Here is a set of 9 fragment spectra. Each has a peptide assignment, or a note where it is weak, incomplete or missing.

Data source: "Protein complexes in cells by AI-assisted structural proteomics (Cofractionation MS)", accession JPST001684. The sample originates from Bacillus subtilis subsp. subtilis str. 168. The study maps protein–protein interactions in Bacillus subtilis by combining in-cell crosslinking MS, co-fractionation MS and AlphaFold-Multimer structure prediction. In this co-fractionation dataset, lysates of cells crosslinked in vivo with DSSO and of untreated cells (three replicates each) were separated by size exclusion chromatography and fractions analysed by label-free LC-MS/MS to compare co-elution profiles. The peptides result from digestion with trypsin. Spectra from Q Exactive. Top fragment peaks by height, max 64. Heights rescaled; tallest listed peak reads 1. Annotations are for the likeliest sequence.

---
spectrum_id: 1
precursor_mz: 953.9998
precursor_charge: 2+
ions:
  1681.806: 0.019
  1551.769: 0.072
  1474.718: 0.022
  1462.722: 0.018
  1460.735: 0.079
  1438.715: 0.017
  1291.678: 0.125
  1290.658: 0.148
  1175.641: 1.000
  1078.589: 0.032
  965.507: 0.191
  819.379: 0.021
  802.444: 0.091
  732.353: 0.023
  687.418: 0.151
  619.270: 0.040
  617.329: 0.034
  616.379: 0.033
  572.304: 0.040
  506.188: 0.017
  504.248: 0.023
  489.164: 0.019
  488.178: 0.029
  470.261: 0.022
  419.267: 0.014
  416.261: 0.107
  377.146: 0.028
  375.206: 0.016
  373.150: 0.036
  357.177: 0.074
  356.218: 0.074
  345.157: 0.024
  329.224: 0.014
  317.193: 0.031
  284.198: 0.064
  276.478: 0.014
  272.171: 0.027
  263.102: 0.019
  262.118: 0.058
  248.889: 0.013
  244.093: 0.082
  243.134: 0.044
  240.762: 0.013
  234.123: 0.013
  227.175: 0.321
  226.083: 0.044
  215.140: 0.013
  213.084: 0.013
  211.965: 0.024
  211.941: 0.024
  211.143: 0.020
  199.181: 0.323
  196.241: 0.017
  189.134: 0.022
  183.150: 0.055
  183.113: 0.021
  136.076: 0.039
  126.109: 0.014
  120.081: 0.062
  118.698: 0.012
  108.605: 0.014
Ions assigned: y1+ at 189.13 | y2+ at 317.19 | y3+ at 416.26 | y5+ at 616.38 | y6+ at 687.42 | y7+ at 802.44 | y8+ at 965.51 | y9+ at 1078.59 | y10+ at 1175.64 | y11+ at 1290.66 | y13+ at 1551.77 | b2+ at 227.18 | b3+ at 356.22 | b4+ at 470.26 | b5+ at 617.33 | b6+ at 732.35 | b13-NH3+ at 1474.72 | a2+ at 199.18 | internal PI-CO at 183.15 | internal PI at 211.14 | internal LE-CO at 215.14 | internal EN-H2O at 226.08 | internal NF-CO at 234.12 | internal LE at 243.13 | internal EN at 244.09 | internal NF at 262.12 | internal FD at 263.10 | internal LEN at 357.18 | internal NFD at 377.15 | internal LENF at 504.25 | internal ENFD at 506.19 | immonium F at 120.08 | immonium Y at 136.08
Call: ILENFDPIYDATVVQR[+14.0157] (prob. 90%)

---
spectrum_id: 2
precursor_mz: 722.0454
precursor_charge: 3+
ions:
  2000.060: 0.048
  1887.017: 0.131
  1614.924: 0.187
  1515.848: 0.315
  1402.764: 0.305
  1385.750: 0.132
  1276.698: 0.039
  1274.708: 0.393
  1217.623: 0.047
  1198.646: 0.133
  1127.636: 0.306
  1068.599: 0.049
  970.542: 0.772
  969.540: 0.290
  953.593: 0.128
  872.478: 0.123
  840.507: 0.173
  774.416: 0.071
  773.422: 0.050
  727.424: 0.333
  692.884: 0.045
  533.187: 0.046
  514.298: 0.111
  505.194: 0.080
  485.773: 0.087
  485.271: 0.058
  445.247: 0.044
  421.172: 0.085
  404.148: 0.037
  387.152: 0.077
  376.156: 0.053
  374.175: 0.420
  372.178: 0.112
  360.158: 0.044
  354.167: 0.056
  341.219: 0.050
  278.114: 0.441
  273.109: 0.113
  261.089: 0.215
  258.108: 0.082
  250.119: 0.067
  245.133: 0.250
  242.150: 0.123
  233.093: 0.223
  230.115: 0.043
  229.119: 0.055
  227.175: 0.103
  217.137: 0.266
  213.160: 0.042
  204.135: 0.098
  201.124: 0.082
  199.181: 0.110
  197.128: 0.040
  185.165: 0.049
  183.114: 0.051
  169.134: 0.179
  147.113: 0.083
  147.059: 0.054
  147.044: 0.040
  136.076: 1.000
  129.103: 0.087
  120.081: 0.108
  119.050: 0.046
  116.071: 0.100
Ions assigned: y1+ at 147.11 | y2+ at 204.14 | y5+ at 514.30 | y7+ at 727.42 | y8+ at 840.51 | y9+ at 953.59 | y10+ at 1127.64 | y11+ at 1274.71 | y12+ at 1402.76 | y13+ at 1515.85 | y14+ at 1614.92 | y15++ at 872.48 | y16+ at 1887.02 | b2+ at 278.11 | b3+ at 421.17 | y1-H2O+ at 129.10 | y12-NH3+ at 1385.75 | b2-NH3+ at 261.09 | b3-NH3+ at 404.15 | b4-NH3+ at 533.19 | a2+ at 250.12 | internal VI-CO at 185.17 | internal LI-CO at 199.18 | internal EV-CO at 201.12 | internal VI at 213.16 | internal LI at 227.18 | internal EV at 229.12 | internal NE[+14.0157]-CO at 230.12 | internal IQ at 242.15 | internal NE[+14.0157] at 258.11 | internal E[+14.0157]E at 273.11 | internal VIQ at 341.22 | internal E[+14.0157]EV-H2O at 354.17 | internal E[+14.0157]EV at 372.18 | internal NE[+14.0157]E at 387.15 | immonium F at 120.08 | immonium Y at 136.08
Call: YNE[+14.0157]EVIQFC[+71.0371]LIGRPNVGK (prob. 40%); none of these (prob. 60%)

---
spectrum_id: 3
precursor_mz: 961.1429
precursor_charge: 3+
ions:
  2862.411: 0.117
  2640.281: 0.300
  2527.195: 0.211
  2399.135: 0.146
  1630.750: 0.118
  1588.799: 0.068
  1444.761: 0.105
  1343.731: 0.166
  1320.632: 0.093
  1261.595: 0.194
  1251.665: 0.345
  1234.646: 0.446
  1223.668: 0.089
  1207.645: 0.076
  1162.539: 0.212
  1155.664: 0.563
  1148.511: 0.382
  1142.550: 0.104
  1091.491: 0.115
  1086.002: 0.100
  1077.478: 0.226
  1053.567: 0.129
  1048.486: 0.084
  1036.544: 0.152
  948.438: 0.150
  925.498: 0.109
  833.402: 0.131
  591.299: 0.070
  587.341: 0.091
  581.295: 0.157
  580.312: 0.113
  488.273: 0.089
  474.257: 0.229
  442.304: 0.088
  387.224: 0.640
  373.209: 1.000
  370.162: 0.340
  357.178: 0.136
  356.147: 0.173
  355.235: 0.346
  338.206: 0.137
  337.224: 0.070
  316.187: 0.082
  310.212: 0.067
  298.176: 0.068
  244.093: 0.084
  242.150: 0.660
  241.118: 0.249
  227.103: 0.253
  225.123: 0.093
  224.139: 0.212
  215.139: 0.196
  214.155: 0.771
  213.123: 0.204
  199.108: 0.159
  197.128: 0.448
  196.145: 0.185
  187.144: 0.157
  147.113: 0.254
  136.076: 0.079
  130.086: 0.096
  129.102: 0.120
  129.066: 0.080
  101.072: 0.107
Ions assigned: y1+ at 147.11 | y3+ at 373.21 | y4+ at 474.26 | y5+ at 587.34 | y7+ at 833.40 | y8+ at 948.44 | y9+ at 1077.48 | y10+ at 1148.51 | y11+ at 1261.60 | y14+ at 1630.75 | y19++ at 1086.00 | y20++ at 1142.55 | y21+ at 2399.14 | y22+ at 2527.20 | y23+ at 2640.28 | y23++ at 1320.63 | b2+ at 242.15 | b3+ at 355.24 | b9+ at 1053.57 | b11+ at 1251.67 | y1-H2O+ at 129.10 | y1-NH3+ at 130.09 | y18-H2O++ at 1048.49 | b2-H2O+ at 224.14 | b2-NH3+ at 225.12 | b3-H2O+ at 337.22 | b3-NH3+ at 338.21 | b5-H2O+ at 580.31 | b5-NH3+ at 581.30 | b9-NH3+ at 1036.54 | b11-NH3+ at 1234.65 | a1+ at 101.07 | a2+ at 214.16 | a11+ at 1223.67 | internal LT-CO at 187.14 | internal LT-H2O at 197.13 | internal PT at 199.11 | internal PE[+14.0157]-CO at 213.12 | internal LT at 215.14 | internal EP at 227.10 | internal PE[+14.0157] at 241.12 | internal QD at 244.09 | internal LQD at 357.18 | internal PE[+14.0157]E at 370.16
Call: QLLQDLGREPTPE[+14.0157]EIAEDMDLTPEK (prob. 45%); QLLQDLGREPTPEE[+14.0157]IAEDMDLTPEK (prob. 45%); none of these (prob. 10%)
The doubt is over which residue is modified.

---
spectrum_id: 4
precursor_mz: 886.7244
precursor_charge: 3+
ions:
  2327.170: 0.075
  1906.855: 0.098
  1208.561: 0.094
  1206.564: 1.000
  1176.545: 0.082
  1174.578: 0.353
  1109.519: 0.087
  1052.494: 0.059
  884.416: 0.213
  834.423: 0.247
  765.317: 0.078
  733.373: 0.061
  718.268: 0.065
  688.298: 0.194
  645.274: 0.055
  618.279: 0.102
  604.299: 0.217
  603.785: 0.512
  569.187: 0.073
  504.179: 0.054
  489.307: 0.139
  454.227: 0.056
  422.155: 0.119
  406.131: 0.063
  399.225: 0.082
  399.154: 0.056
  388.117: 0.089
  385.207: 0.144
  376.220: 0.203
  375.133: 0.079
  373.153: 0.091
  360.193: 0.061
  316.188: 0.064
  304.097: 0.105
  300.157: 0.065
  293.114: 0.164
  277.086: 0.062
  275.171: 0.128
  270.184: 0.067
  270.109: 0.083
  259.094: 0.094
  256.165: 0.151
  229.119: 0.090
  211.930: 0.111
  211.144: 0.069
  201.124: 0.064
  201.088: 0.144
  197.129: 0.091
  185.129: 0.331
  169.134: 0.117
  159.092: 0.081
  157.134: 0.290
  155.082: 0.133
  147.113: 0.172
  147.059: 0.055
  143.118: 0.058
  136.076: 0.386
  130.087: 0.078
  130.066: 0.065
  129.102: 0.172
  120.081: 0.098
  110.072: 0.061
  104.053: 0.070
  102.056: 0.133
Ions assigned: y1+ at 147.11 | y3+ at 275.17 | y4+ at 376.22 | y5+ at 489.31 | y7+ at 733.37 | y8+ at 834.42 | y9+ at 1052.49 | y10+ at 1109.52 | y11+ at 1206.56 | y11++ at 603.79 | b2+ at 185.13 | b3+ at 256.17 | b4+ at 385.21 | b6+ at 688.30 | b8+ at 884.42 | y1-H2O+ at 129.10 | y1-NH3+ at 130.09 | y2-NH3+ at 201.12 | a2+ at 157.13 | internal PG at 155.08 | internal PV-CO at 169.13 | internal PV at 197.13 | internal AE at 201.09 | internal DI at 229.12 | internal EE at 259.09 | internal EM[+15.9949] at 277.09 | internal YE at 293.11 | internal EC[+71.0371] at 304.10 | internal PVY at 360.19 | internal PGW[+31.9898] at 373.15 | internal AEC[+71.0371] at 375.13 | internal EEM[+15.9949]-H2O at 388.12 | internal EEM[+15.9949] at 406.13 | internal YEE at 422.16 | internal AEC[+71.0371]E at 504.18 | internal PVYEE at 618.28 | internal PGW[+31.9898]TED at 718.27 | internal PVYEEM[+15.9949] at 765.32 | immonium E at 102.06 | immonium M at 104.05 | immonium Y at 136.08 | immonium W at 159.09
Call: ALAEC[+71.0371]EPVYEEM[+15.9949]PGW[+31.9898]TEDITGAK (prob. 40%); none of these (prob. 60%)

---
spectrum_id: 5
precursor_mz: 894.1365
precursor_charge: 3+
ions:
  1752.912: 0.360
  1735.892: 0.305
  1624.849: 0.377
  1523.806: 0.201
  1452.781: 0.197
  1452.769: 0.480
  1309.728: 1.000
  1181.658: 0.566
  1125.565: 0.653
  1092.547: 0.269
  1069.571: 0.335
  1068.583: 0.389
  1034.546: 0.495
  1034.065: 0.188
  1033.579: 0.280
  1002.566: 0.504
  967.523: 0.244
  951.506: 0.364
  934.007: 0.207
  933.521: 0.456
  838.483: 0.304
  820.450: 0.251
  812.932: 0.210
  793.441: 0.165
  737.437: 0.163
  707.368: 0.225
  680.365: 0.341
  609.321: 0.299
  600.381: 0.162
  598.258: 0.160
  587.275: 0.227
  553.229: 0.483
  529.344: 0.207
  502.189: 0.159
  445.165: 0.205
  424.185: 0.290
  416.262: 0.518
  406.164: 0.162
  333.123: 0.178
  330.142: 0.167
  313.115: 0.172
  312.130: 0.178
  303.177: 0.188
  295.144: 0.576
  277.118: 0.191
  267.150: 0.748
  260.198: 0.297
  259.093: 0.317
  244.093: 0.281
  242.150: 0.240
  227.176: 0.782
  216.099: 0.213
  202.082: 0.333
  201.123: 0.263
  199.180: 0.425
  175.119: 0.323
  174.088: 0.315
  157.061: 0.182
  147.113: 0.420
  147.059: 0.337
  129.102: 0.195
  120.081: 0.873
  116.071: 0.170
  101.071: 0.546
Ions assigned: -
Call: unidentified

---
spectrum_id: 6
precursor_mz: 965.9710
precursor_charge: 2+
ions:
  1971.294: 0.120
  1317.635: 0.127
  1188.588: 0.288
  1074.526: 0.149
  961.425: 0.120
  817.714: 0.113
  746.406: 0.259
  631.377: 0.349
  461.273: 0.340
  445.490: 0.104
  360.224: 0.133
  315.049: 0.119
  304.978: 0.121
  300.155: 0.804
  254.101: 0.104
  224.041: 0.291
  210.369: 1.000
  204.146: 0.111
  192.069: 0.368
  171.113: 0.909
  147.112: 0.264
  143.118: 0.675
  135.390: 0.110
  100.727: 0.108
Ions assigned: y1+ at 147.11 | y3+ at 360.22 | y4+ at 461.27 | y6+ at 631.38 | y7+ at 746.41 | y11+ at 1188.59 | y12+ at 1317.64 | b2+ at 171.11 | b3+ at 300.16 | a2+ at 143.12
Call: AVELSNENAEQN[+0.9840]GITNVK (prob. 99%)

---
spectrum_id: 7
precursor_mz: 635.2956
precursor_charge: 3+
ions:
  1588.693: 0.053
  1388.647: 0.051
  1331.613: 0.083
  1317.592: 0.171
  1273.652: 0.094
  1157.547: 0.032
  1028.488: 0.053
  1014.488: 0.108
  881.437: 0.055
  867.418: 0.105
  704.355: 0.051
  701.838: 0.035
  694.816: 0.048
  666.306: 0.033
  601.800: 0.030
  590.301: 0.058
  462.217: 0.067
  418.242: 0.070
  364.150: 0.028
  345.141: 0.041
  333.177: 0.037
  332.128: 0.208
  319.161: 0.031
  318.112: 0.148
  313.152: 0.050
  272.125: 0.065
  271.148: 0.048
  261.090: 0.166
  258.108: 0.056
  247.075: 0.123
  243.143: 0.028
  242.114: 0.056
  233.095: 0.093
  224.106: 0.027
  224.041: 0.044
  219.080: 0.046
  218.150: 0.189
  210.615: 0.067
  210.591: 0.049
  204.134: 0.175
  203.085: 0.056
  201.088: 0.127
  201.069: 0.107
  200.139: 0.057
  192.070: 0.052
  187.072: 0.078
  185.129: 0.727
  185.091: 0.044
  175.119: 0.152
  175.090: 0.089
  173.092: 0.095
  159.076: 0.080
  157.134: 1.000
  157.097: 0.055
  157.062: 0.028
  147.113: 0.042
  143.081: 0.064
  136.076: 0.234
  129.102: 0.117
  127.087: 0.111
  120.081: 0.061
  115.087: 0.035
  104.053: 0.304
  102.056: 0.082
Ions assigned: -
Call: no reliable match

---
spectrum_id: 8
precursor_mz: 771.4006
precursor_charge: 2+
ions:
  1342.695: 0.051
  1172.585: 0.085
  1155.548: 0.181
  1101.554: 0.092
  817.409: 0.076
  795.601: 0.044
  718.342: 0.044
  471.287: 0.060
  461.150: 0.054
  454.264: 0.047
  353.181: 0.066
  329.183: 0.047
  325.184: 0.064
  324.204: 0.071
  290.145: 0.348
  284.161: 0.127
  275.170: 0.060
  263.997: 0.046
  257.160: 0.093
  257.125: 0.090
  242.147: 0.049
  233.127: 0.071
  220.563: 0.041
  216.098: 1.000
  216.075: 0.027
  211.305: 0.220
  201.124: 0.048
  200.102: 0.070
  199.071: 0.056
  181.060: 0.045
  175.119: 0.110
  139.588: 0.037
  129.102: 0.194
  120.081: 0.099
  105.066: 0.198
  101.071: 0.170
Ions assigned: y1+ at 175.12 | y2+ at 290.15 | y6+ at 718.34 | y7+ at 817.41 | y10+ at 1101.55 | y11+ at 1172.59 | y13+ at 1342.70 | b2+ at 200.10 | b3+ at 257.13 | y11-NH3+ at 1155.55 | b4-NH3+ at 353.18 | a1+ at 101.07 | internal AGI at 242.15
Call: QAGIAANVVAEIN[+0.9840]DR (prob. 98%)

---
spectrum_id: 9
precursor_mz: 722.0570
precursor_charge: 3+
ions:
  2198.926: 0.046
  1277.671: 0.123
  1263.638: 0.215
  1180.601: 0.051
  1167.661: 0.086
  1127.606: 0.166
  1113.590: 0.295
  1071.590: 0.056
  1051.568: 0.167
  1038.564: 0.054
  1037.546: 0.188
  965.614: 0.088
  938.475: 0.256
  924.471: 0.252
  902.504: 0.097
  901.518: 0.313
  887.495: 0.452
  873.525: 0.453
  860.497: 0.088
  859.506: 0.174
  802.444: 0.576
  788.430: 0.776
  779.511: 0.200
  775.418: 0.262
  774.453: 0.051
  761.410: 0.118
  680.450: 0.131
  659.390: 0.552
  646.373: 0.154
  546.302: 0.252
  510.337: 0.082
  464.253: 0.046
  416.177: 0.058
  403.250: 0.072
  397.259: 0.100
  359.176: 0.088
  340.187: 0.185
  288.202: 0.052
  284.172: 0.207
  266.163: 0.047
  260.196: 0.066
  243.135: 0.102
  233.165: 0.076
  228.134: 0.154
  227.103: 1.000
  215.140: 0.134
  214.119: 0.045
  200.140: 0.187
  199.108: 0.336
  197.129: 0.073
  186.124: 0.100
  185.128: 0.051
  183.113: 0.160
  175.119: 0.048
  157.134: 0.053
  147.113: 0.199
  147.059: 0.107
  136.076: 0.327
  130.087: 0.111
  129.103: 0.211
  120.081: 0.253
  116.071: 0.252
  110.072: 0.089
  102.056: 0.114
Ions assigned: -
Call: unidentified